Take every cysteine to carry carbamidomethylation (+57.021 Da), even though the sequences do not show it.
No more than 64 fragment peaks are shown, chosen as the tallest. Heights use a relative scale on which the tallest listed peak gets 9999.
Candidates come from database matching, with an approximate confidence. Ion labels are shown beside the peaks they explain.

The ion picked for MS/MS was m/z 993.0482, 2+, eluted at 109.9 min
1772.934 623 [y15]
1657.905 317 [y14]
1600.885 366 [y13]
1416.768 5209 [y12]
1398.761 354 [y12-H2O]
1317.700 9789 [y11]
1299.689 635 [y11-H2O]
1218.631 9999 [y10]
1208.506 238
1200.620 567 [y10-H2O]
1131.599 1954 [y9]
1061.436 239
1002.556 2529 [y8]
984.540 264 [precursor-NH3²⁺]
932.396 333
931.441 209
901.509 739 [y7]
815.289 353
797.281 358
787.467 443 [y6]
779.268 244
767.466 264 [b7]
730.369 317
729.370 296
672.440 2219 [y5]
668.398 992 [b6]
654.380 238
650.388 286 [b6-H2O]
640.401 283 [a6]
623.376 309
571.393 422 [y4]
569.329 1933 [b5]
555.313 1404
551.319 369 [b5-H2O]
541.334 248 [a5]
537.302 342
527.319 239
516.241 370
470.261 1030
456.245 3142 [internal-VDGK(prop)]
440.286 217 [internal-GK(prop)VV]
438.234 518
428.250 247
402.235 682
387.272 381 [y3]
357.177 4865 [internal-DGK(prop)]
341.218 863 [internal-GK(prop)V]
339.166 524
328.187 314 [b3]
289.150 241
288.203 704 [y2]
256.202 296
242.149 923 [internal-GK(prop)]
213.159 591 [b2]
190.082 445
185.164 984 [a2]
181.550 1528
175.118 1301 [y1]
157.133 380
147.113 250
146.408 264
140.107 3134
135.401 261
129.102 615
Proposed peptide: IVDGK(prop)VVSETNDTK(prop)VLR (confidence 90%)
Modifications: propionylation on K5 and propionylation on K14
Calculated mass: 1984.0841 Da
Explained intensity: 78%
Bonds covered: 15 of 16
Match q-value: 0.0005
Species: Homo sapiens

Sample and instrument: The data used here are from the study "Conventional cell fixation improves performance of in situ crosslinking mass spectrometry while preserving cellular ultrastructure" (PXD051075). Species listed for the study: Escherichia coli and Homo sapiens. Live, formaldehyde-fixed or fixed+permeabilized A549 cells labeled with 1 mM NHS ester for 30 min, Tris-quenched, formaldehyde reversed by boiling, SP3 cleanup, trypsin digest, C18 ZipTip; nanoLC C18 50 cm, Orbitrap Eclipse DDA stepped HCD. Sample details: strain: A549; material: cells; treatment: 4% formaldehyde fixation; dose: 1 mM labeling reagent; time: 30 min labeling; medium: Ham's F-12K with 10% FBS. Protease: trypsin. Acquisition: HCD on Orbitrap Eclipse.